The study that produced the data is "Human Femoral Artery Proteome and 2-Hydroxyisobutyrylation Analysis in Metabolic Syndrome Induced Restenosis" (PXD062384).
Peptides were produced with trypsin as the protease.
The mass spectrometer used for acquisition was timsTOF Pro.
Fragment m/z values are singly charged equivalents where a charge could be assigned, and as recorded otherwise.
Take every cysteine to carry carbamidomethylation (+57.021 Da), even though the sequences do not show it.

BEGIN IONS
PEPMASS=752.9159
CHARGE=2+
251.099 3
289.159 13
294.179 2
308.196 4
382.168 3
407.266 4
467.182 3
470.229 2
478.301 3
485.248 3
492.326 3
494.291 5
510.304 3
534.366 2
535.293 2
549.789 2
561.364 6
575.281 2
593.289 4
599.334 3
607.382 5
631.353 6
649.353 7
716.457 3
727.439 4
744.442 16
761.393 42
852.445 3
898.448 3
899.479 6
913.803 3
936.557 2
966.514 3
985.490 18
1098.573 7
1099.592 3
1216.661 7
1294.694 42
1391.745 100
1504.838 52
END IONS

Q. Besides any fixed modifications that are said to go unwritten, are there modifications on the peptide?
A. No modification to report.

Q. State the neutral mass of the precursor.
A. 1503.817 Da; that is (m/z − 1.00728) times 2.

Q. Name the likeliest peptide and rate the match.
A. LPPVLSHPIFDNR
Match confidence: secure, 99%
Could also be: none found

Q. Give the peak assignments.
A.
y12: 1391.745
parent: 1504.838
y6: 761.393
y11: 1294.694
y8: 985.490
b7: 744.442
y2: 289.159
y9: 1098.573
b11: 1216.661
int. PPVLSH: 631.353
b6: 607.382
b4: 407.266
b3: 308.196
y10 2+: 599.334
y7: 898.448
int. PPV: 294.179
b9-H2O: 936.557
y9 2+: 549.789

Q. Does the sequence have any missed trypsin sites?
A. There are none.

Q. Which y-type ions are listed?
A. y2, y6, y7, y8, y9, y10, y11 and y12.

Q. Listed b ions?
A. b3, b4, b6, b7 and b11.

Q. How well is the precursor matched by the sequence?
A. Error -1.7 ppm vs. calculated m/z 752.9172.